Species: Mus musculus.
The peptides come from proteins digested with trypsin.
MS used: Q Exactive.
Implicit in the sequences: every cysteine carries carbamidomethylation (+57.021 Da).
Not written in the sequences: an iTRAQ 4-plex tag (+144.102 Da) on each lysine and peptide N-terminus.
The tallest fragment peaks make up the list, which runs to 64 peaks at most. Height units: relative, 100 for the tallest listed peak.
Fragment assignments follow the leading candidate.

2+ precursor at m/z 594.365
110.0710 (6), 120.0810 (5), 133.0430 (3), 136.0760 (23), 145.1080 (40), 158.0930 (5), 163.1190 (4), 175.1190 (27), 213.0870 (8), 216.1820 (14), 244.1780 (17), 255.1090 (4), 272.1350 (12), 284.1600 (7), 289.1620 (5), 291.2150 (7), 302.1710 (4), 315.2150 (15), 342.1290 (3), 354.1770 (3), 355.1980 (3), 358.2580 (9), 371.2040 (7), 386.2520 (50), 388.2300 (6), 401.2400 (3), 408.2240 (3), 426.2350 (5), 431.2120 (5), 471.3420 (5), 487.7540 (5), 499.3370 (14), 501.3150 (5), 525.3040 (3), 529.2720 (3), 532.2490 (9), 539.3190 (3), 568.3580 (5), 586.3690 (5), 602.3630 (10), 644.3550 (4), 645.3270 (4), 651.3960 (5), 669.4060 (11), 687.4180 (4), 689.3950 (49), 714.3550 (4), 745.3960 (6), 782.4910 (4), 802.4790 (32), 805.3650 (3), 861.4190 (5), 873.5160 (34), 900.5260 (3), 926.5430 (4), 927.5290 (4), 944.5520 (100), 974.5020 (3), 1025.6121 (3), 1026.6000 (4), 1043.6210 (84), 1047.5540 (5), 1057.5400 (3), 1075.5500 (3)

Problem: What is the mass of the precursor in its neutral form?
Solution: 1186.715 Da = 2 × (m/z − 1.00728).

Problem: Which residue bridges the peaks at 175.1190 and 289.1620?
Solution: Observed difference: 114.0430. Matching residue: asparagine (N). Residue mass: 114.0429.

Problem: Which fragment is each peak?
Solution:
- 145.11: intact tag
- 158.09: y1-NH3
- 175.12: y1
- 216.18: a1
- 244.18: b1
- 272.14: y2-NH3
- 284.16: internal IST-H2O
- 289.16: y2
- 302.17: internal IST
- 315.22: b2
- 358.26: a3
- 371.20: y3-NH3
- 386.25: b3
- 388.23: y3
- 401.24: internal STIV
- 471.34: a4
- 499.34: b4
- 501.32: y4
- 568.36: b5-H2O
- 586.37: b5
- 602.36: y5
- 669.41: b6-H2O
- 687.42: b6
- 689.40: y6
- 782.49: b7-H2O
- 802.48: y7
- 873.52: y8
- 926.54: y9-H2O
- 927.53: y9-NH3
- 944.55: y9

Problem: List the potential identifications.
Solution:
#1 VAAISTIVNR	99%

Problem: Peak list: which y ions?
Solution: y1, y2, y3, y4, y5, y6, y7, y8 and y9.